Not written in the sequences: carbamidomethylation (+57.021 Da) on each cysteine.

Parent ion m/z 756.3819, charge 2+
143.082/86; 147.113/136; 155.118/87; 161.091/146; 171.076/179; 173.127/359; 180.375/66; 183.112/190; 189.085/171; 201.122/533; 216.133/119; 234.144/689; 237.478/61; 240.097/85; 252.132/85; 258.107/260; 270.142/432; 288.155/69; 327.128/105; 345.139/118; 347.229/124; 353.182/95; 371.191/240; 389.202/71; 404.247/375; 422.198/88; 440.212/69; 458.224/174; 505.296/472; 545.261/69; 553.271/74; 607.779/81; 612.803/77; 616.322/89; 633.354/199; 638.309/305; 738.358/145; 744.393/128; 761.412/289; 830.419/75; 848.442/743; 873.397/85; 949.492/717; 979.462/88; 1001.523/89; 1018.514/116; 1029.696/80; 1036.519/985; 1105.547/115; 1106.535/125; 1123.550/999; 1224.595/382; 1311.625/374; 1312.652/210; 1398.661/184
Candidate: LSSTSSTSQQTGISK (firm)
Mods: none | Elemental formula: C60H106N18O27 | Theoretical neutral mass: 1510.7475 Da | Precursor mass error: +1.2 ppm | Matched intensity: 81% | Backbone bonds with an ion: 14 of 14 | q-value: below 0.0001 | From protein: Germline survival defective-1 (gls-1, Q8I4M5) | Residues the ladder does not order: none
Peak annotations: y1+ = 147.113, int ST-CO = 161.091, int ST-H2O = 171.076, a2+ = 173.127, b2-H2O+ = 183.112, int ST = 189.085, b2+ = 201.122, y2-H2O+ = 216.133, y2+ = 234.144, b3-H2O+ = 270.142, b3+ = 288.155, y3+ = 347.229, b4-H2O+ = 371.191, b4+ = 389.202, y4+ = 404.247, b5-H2O+ = 458.224, y5+ = 505.296, b6-H2O+ = 545.261, y11-H2O++ = 553.271, y12++ = 612.803, y6-NH3+ = 616.322, y6+ = 633.354, y7-NH3+ = 744.393, y7+ = 761.412, y8+ = 848.442, y9+ = 949.492, y10-H2O+ = 1018.514, y10+ = 1036.519, y11-H2O+ = 1105.547, y11-NH3+ = 1106.535, y11+ = 1123.550, y12+ = 1224.595, y13+ = 1311.625, y14+ = 1398.661

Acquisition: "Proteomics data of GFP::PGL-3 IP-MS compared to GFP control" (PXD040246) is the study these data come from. Taxonomy: Caenorhabditis elegans. Conditions of this sample: material: embryos; treatment: heat stress (26 °C); extract: GFP-Trap immunoprecipitation. Digestion of the proteins employed trypsin. Instrument: Orbitrap Exploris 480 (fragmentation by HCD).